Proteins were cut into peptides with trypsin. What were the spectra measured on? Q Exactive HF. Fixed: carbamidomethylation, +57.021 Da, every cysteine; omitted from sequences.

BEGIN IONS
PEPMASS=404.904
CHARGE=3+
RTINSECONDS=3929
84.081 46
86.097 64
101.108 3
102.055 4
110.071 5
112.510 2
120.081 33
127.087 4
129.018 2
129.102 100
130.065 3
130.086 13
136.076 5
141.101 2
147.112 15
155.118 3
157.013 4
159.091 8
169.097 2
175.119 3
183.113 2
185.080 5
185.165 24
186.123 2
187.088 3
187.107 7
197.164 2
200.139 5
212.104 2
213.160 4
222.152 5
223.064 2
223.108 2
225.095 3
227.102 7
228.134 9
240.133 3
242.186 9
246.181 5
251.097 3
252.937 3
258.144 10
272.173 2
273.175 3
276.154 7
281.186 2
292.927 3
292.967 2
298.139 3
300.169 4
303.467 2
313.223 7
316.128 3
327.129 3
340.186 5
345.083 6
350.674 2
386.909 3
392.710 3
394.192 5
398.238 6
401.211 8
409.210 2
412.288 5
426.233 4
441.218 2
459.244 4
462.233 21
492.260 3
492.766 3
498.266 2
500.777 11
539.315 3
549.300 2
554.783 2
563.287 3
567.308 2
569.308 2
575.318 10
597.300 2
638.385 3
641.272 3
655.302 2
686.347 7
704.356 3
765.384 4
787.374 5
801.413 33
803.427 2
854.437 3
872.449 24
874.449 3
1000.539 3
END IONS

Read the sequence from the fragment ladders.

A precursor at m/z 404.904 with charge 3+ means a neutral mass of 1211.690 Da.

Start at 19.018 (water plus a proton) and follow the y series from the C-terminus:
y1 147.112: +128.094 = K
y2 276.154: +129.042 = E
y3 462.233: +186.079 = W
y4 575.318: +113.085 = L/I
y5 704.356: +129.038 = E
y6 801.413: +97.057 = P
y7 872.449: +71.036 = A
y8 1000.539: +128.090 = K
Intact peptide (MH+) less the final y ion: 212.16 = a gap that may be L/I + V (this step gives no order)

b ladder, starting at 1.007 for a proton, read from the N-terminus:
b2 213.160: +212.153 = a gap that may be L/I + V (this step gives no order)
b4 412.288: +199.128 = a gap that may be A + K (this step gives no order)
b6 638.385: +226.097 = a gap that may be E + P (this step gives no order)

What the steps support is [gap 212.153]KAPELWEK; they leave the rest open. Leu and Ile weigh the same, so both are written L.

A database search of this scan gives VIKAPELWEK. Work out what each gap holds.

VI accounts for the 212.153 gap (calc. 212.152).
Whole peptide: calculated 1211.691 Da, measured 1211.690.

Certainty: 0.99
Fragment matches:
- 84.081: imm(K-NH3)
- 86.097: imm(L/I)
- 101.108: imm(K)
- 102.055: imm(E)
- 129.102: y1-H2O
- 130.086: y1-NH3
- 141.101: AP-CO internal
- 147.112: y1
- 159.091: imm(W)
- 169.097: AP internal
- 185.165: a2
- 200.139: KA internal
- 213.160: b2
- 223.108: y3-NH3^2
- 227.102: PE internal
- 242.186: IK internal
- 258.144: y2-H2O
- 272.173: LW-CO internal
- 276.154: y2
- 298.139: APE internal
- 300.169: LW internal
- 313.223: IKA internal
- 316.128: WE internal
- 340.186: PEL internal
- 401.211: y6^2
- 412.288: b4
- 426.233: KAPE internal
- 462.233: y3
- 492.260: y8-NH3^2
- 492.766: y8-NH3^2 isotope
- 500.777: y8^2
- 575.318: y4
- 638.385: b6
- 655.302: PELWE internal
- 686.347: y5-H2O
- 704.356: y5
- 801.413: y6
- 854.437: y7-H2O
- 872.449: y7
- 1000.539: y8